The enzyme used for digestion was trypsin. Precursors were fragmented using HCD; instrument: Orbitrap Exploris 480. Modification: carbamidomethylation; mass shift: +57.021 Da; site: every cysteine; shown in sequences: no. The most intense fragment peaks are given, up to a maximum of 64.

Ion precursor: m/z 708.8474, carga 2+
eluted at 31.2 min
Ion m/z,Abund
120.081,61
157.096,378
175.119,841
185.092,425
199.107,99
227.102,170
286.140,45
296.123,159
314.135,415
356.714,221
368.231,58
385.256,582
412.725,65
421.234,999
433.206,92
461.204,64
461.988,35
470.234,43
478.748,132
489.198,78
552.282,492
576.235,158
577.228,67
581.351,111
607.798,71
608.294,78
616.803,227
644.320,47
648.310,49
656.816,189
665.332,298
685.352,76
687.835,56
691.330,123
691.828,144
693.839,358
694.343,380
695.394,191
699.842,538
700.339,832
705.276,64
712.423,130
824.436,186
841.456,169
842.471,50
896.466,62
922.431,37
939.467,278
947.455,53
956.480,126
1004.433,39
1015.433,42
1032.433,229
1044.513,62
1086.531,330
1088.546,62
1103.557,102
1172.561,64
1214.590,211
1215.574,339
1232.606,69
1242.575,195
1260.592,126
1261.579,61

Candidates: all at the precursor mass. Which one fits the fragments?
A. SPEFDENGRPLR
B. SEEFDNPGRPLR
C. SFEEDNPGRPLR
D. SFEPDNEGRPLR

A
Matched b and y ions: 20 for A, 5 for B, 5 for C and 11 for D.

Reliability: 99%
Annotated peaks:
| m/z | ion |
|---|---|
| 120.081 | imm(F) |
| 157.096 | a2 |
| 175.119 | y1 |
| 185.092 | b2 |
| 199.107 | internal-PE-CO |
| 227.102 | internal-PE |
| 286.140 | a3 |
| 296.123 | b3-H2O |
| 314.135 | b3 |
| 356.714 | y6 2+ |
| 368.231 | y3-NH3 |
| 385.256 | y3 |
| 412.725 | y7-NH3 2+ |
| 421.234 | y7 2+ |
| 433.206 | a4 |
| 461.204 | b4 |
| 470.234 | y8-NH3 2+ |
| 478.748 | y8 2+ |
| 489.198 | internal-PEFD |
| 552.282 | y9 2+ |
| 576.235 | b5 |
| 581.351 | y5-NH3 |
| 607.798 | y10-H2O 2+ |
| 608.294 | y10-NH3 2+ |
| 616.803 | y10 2+ |
| 656.816 | y11-NH3 2+ |
| 665.332 | y11 2+ |
| 695.394 | y6-NH3 |
| 699.842 | precursor-H2O 2+ |
| 700.339 | precursor-NH3 2+ |
| 705.276 | b6 |
| 712.423 | y6 |
| 824.436 | y7-NH3 |
| 841.456 | y7 |
| 939.467 | y8-NH3 |
| 956.480 | y8 |
| 1032.433 | b9 |
| 1086.531 | y9-NH3 |
| 1103.557 | y9 |
| 1214.590 | y10-H2O |
| 1215.574 | y10-NH3 |
| 1232.606 | y10 |
| 1242.575 | b11 |